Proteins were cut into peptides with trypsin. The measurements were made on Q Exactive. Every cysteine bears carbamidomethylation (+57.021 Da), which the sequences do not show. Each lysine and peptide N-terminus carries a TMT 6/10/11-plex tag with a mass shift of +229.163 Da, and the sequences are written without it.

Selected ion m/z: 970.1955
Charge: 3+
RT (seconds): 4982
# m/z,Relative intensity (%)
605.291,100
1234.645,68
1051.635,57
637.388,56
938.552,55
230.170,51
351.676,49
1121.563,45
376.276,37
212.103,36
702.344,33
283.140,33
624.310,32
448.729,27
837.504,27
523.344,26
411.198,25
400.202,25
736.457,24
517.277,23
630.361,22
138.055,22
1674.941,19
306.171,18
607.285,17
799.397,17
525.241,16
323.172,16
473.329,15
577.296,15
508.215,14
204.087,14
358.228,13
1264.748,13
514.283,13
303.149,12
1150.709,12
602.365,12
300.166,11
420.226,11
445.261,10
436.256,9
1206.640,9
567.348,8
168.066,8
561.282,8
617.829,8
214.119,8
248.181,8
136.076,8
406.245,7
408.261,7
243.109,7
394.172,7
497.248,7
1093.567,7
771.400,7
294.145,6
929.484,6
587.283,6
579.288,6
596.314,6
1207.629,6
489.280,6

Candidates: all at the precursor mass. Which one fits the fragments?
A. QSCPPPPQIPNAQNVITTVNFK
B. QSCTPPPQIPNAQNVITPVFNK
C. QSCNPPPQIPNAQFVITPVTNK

QSCPPPPQIPNAQNVITTVNFK, labeled A. For the b and y ions, the match counts are 17 for A, 6 for B and 4 for C.

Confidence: confident
Assigned peaks: y(1) 376.276, y(2) 523.344, y(3) 637.388, y(4) 736.457, y(5) 837.504, y(6) 938.552, y(7) 1051.635, y(8) 1150.709, y(9) 1264.748, y(13) 1674.941, b(1) 358.228, b(2) 445.261, b(3) 605.291, b(4) 702.344, b(5) 799.397, b(8) 1121.563, b(9) 1234.645, y(8)-NH3++ 567.348, b(3)-H2O 587.283, a(3) 577.296, a(5) 771.400, a(8) 1093.567, PN internal 212.103, NV internal 214.119, QN internal 243.109, PNA internal 283.140, PPQ internal 323.172, PNAQ internal 411.198, PPPQ internal 420.226, PPQI internal 436.256, PPPPQ internal 517.277, PNAQN internal 525.241, PNAQNV internal 624.310, PPPPQI internal 630.361, tag ion 230.170